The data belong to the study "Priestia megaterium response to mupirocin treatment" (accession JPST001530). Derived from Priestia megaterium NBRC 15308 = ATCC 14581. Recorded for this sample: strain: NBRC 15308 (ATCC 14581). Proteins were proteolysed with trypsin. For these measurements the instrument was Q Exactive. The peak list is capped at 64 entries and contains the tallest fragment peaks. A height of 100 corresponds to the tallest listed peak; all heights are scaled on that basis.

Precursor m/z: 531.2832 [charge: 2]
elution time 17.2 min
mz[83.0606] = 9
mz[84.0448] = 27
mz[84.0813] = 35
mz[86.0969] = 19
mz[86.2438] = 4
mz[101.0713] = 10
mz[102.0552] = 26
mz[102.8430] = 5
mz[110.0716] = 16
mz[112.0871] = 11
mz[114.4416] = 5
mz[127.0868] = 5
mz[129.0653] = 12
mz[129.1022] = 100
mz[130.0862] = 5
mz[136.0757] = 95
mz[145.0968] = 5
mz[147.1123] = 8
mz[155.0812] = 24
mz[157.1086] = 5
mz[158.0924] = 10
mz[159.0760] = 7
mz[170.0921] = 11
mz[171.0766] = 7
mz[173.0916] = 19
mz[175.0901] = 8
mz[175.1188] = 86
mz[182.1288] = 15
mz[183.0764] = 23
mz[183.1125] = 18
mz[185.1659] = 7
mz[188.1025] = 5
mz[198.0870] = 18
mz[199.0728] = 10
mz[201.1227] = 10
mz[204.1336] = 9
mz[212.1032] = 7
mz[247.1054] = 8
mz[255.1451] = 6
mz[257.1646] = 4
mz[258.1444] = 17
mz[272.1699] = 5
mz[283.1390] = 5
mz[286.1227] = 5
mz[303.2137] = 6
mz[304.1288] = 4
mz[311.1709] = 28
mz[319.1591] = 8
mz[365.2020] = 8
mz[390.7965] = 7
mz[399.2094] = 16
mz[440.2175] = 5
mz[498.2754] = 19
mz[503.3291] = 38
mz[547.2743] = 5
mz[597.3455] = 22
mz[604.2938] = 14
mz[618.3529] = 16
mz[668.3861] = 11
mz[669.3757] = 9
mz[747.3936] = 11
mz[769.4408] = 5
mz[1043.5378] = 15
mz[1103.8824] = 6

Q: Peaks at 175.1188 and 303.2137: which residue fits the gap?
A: A residue mass of 128.0950, that of lysine (K), matches the observed gap of 128.0949.

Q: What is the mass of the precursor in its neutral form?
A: Multiplying (m/z − 1.00728) by 2 gives a neutral mass of 1060.552 Da.

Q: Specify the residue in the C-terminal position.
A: Arginine, i.e. R.

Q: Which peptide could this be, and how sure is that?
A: QSVEDSLKR, confident

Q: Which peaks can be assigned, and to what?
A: {"175.1188": "y1", "503.3291": "y4", "84.0813": "immonium K-NH3", "84.0448": "immonium E-H2O", "102.0552": "immonium E", "86.0969": "immonium L/I", "198.0870": "b2-H2O", "618.3529": "y5", "112.0871": "immonium R-NH3", "747.3936": "y6", "158.0924": "y1-NH3", "199.0728": "b2-NH3", "101.0713": "a1", "303.2137": "y2", "157.1086": "y1-H2O", "188.1025": "a2"}